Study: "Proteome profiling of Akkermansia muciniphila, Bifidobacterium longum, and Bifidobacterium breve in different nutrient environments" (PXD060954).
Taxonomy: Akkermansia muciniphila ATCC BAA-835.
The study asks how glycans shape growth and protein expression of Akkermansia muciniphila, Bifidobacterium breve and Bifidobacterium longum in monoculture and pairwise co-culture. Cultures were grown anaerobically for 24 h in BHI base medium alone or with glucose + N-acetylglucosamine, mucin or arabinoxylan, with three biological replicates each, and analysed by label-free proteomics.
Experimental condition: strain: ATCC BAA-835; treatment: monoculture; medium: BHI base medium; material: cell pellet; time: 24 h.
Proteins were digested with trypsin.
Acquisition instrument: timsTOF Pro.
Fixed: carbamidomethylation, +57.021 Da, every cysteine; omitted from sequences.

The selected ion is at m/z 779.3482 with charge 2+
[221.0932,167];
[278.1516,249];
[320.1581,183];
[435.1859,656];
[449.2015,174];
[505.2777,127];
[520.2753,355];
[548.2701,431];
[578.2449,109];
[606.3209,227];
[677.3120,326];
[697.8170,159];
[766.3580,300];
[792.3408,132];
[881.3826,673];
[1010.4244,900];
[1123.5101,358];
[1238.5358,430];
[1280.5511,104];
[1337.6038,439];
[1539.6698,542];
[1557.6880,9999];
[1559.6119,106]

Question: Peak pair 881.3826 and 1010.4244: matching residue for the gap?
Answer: With a residue mass of 129.0426, glutamate (E) matches the gap of 129.0418.

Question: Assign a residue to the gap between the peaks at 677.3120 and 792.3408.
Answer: The two peaks differ by 115.0288; this matches aspartate (D), residue mass 115.0269.

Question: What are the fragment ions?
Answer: 221.0932 -> b2 | 278.1516 -> y2 | 320.1581 -> b3 | 435.1859 -> b4 | 505.2777 -> y4 | 520.2753 -> a5 | 548.2701 -> b5 | 606.3209 -> y5 | 677.3120 -> b6 | 697.8170 -> y12 2+ | 766.3580 -> y6 | 792.3408 -> b7 | 881.3826 -> y7 | 1010.4244 -> y8 | 1123.5101 -> y9 | 1238.5358 -> y10 | 1280.5511 -> b11 | 1337.6038 -> y11 | 1557.6880 -> prec

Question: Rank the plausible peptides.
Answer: YGVDLEDCTNIMK, probability 0.99

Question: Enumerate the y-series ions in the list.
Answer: y2, y4, y5, y6, y7, y8, y9, y10, y11 and y12.

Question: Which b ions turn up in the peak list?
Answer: b2, b3, b4, b5, b6, b7 and b11.